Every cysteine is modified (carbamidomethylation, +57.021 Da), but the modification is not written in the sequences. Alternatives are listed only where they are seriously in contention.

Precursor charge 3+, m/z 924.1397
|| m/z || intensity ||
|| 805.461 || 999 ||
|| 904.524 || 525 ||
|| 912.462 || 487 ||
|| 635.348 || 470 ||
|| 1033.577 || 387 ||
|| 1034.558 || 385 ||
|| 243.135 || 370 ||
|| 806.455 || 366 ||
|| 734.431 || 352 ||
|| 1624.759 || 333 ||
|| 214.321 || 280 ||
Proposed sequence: TGPLGPNQFPIDEEELEVAVIEAFR
P(correct): 90%
Could also be: nothing close
Modified residues: none
Formula: C125H192N30O41
Theoretical neutral mass: 2769.3861 Da
Error: +4.0 ppm
Bond coverage: 7 of 24
Precursor neutral mass: 2769.397 Da
Residues the ladder does not order: T1-F9, P10-E15, I21-R25
Ions assigned: 243.135 internal EL; 635.348 y5; 734.431 y6; 805.461 y7; 904.524 y8; 912.462 b9; 1033.577 y9; 1624.759 b15

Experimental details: In terms of species, the sample is from Microbacterium sp. Recorded for this sample: strain: HG3. Digestion of the proteins employed trypsin. Mass spectrometer: Q Exactive HF.